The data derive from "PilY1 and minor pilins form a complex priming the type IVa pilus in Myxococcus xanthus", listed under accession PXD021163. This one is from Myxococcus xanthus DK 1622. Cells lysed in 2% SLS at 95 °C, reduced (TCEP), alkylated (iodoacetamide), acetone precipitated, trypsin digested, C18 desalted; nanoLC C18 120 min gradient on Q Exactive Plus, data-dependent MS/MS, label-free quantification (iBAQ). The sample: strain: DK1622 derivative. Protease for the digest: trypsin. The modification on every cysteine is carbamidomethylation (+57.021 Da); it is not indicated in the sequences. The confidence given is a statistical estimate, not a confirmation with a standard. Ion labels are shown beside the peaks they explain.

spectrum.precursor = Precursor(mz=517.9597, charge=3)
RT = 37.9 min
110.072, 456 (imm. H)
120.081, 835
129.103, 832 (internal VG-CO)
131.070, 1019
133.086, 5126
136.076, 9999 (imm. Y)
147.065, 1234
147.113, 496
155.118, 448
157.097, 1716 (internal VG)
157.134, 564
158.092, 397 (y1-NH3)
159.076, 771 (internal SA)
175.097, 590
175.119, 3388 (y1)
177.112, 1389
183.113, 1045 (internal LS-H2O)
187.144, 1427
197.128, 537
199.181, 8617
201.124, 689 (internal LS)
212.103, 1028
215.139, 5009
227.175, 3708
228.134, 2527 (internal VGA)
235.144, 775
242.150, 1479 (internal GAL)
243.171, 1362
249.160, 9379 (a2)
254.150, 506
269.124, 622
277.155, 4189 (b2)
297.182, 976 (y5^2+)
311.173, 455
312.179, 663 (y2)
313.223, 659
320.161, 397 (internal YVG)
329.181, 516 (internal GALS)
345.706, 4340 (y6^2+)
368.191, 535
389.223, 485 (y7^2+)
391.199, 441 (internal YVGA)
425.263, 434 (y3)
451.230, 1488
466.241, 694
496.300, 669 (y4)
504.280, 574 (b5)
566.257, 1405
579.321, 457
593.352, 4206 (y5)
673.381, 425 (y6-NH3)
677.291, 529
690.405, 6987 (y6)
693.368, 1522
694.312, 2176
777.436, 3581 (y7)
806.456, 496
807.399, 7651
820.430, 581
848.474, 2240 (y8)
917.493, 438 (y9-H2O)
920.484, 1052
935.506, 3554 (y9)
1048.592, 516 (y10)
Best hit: LYVGALSASPPALHR 99%
Modifications: none
Elemental formula: C71H114N20O19
Calculated monoisotopic mass: 1550.8569 Da
Precursor mass error: +0.2 ppm
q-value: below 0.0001
Species: Myxococcus xanthus
Order not shown by the fragments: L1-Y2, V3-A5